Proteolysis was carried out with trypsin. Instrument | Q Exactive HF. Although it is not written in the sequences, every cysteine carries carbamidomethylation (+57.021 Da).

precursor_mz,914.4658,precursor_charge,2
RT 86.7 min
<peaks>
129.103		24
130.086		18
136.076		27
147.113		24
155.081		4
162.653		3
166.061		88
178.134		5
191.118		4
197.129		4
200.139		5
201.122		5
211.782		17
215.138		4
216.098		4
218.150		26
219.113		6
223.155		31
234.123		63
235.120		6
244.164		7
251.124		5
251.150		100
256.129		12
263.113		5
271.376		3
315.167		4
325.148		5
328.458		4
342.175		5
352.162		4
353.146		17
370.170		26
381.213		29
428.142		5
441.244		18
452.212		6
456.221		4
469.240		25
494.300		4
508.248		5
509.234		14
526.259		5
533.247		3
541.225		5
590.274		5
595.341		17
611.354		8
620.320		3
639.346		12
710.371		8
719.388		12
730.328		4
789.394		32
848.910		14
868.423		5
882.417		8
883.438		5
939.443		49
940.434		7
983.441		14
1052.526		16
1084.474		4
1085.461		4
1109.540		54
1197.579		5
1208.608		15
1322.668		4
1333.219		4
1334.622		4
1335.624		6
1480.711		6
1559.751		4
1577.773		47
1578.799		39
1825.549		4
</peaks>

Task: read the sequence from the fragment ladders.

The precursor sits at m/z 914.4658 with charge 2+, so the neutral mass is 1826.917 Da.

y-ion ladder, read starting at the C-terminus, from H2O plus a proton (19.018):
y1 147.113: +128.095 = K
y2 218.150: +71.037 = A
y3 381.213: +163.063 = Y
y4 494.300: +113.087 = L/I
y5 595.341: +101.041 = T
y6 710.371: +115.030 = D
y8 882.417: +172.046 = possibly D + G
y9 939.443: +57.026 = G
y10 1052.526: +113.083 = L/I
y11 1109.540: +57.014 = G
y12 1208.608: +99.068 = V
y13 1322.668: +114.060 = N
y? 1577.773: +255.105 = a gap that this step does not resolve
Interval from the last y ion to the full peptide (MH+): 250.15 = possibly H + L/I

For the b series, read from the N-terminus and start from a proton (1.007):
b2 251.150: +250.143 = possibly H + L/I
b? 620.320: +369.170 = a gap that this step does not resolve
b? 719.388: +99.068 = V
b? 1334.622: +615.234 = a gap that this step does not resolve

Together the steps give <gap 250.143><gap 255.105>NVGLG<gap 172.046>DTLYAK, with each open stretch written as its mass. Each L may be isoleucine.

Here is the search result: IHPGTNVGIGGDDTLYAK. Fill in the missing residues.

Gap 250.143 -> IH (250.143)
Gap 255.105 -> PGT (255.122)
Gap 172.046 -> GD (172.048)
Its calculated mass is 1826.916 Da, and the precursor gives 1826.917.

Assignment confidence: 0.99
Annotated peaks: 129.103 = y1-H2O | 130.086 = y1-NH3 | 136.076 = imm Y | 147.113 = y1 | 155.081 = internal PG | 197.129 = internal TL-H2O | 200.139 = y2-H2O | 201.122 = y2-NH3 | 215.138 = internal TL | 216.098 = internal TN | 218.150 = y2 | 223.155 = a2 | 235.120 = internal HP | 251.150 = b2 | 256.129 = internal PGT | 315.167 = internal TNV | 370.170 = internal PGTN | 381.213 = y3 | 469.240 = internal PGTNV | 494.300 = y4 | 526.259 = internal PGTNVG | 595.341 = y5 | 620.320 = b6 | 710.371 = y6 | 719.388 = b7 | 789.394 = y16^2 | 848.910 = y17-H2O^2 | 882.417 = y8 | 939.443 = y9 | 1052.526 = y10 | 1109.540 = y11 | 1208.608 = y12 | 1322.668 = y13 | 1334.622 = b14 | 1335.624 = b14 isotope | 1480.711 = y15 | 1559.751 = y16-H2O | 1577.773 = y16